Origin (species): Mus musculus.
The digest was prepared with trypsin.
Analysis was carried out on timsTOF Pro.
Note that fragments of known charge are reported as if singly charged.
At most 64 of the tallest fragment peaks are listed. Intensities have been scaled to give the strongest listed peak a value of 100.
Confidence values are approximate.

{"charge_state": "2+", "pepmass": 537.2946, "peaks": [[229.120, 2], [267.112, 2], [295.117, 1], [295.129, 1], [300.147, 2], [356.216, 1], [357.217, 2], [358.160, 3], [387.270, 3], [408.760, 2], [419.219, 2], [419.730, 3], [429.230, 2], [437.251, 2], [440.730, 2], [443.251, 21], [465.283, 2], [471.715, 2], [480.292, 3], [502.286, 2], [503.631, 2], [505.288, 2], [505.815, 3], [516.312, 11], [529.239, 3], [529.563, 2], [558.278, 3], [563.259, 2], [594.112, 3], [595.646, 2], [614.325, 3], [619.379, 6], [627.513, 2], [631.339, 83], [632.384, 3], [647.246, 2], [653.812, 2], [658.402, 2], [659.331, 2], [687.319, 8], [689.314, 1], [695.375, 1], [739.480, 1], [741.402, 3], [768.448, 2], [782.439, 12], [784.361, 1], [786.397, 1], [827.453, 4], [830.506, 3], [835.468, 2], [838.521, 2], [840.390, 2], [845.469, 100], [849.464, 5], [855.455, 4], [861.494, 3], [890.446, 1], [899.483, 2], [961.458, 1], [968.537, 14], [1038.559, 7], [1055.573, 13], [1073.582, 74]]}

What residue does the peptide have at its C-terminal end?
Arginine, written R.

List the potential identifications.
1. DLK(+86.04)DEIVR, 0.90

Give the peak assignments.
229.12 b2, 358.16 DEI internal, 387.27 y3, 443.25 b3, 516.31 y4, 558.28 b4, 614.33 y5-NH3, 631.34 y5, 687.32 b5, 827.45 y6-H2O, 845.47 y6, 899.48 b7, 1073.58 parent